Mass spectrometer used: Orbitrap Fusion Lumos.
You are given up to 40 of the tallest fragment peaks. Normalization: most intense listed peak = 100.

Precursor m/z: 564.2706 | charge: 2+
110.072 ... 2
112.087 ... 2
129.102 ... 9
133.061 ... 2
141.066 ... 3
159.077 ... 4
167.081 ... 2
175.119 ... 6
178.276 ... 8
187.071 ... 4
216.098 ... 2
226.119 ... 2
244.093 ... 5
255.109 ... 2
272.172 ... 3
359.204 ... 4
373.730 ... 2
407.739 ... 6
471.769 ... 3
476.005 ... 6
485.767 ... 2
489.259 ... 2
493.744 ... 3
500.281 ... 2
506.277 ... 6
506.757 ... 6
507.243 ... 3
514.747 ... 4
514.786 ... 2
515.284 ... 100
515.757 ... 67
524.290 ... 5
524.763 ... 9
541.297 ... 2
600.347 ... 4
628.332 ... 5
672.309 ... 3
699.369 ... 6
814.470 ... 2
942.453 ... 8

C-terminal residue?
Residue: arginine (R).

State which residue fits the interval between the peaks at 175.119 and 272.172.
Delta = 97.053; match: proline (P) (residue mass 97.053).

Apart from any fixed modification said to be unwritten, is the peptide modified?
Yes, this peptide carries phosphorylation on S3.

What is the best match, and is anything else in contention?
- SQS[Phospho]FAVRPR (confident, 99%)

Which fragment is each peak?
112.09 is imm(R-NH3); 175.12 is y(1); 216.10 is b(2); 272.17 is y(2); 407.74 is y(7)-H3PO4++; 471.77 is y(8)-H3PO4++; 515.28 is precursor-H3PO4++; 814.47 is y(7)-H3PO4

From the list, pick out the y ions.
y1 and y2.

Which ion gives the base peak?
m/z 515.284 is precursor-H3PO4++: the whole peptide after loss of phosphoric acid.

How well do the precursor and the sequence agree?
Error in ppm: -1.6 (calculated m/z 564.2715).